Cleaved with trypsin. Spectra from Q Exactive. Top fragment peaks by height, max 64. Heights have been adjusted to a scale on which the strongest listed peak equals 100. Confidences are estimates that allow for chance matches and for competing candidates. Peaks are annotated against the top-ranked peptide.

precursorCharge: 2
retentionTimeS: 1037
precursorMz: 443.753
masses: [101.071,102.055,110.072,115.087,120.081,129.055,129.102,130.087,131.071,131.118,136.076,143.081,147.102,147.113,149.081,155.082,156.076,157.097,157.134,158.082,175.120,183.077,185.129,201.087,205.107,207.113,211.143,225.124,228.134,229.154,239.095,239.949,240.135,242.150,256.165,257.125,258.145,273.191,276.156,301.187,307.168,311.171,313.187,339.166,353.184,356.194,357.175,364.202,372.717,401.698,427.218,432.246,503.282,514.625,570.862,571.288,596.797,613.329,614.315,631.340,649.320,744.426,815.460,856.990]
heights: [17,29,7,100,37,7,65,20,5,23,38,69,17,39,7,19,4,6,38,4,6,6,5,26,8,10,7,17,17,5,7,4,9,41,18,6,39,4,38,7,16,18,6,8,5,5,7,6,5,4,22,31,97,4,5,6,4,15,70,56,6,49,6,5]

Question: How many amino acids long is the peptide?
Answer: 9 amino acid residues.

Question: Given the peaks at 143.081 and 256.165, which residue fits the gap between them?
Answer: Subtraction gives 113.084, which matches the residue mass of leucine or isoleucine (L/I) (113.084).

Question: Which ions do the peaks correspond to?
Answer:
115.09	a2
503.28	y5
614.32	y6-NH3
143.08	b2
129.10	y1-H2O
631.34	y6
744.43	y7
242.15	internal LQ
147.11	y1
258.15	y2-H2O
276.16	y2
157.13	internal AL-CO
432.25	y4
102.06	immonium E
130.09	y1-NH3
256.17	b3
101.07	immonium Q
228.13	internal AGV
307.17	y6-H2O^2+
613.33	y6-H2O
357.18	internal AGVE
157.10	internal GV
257.13	internal QAG
364.20	y7-NH3^2+
815.46	y8
313.19	internal ALQ
356.19	internal QAGV
185.13	internal AL
372.72	y7^2+

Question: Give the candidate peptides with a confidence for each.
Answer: AALQAGVEK
P(correct): 99%
Competing matches: none in contention

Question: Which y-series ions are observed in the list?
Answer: y1, y2, y4, y5, y6, y7 and y8.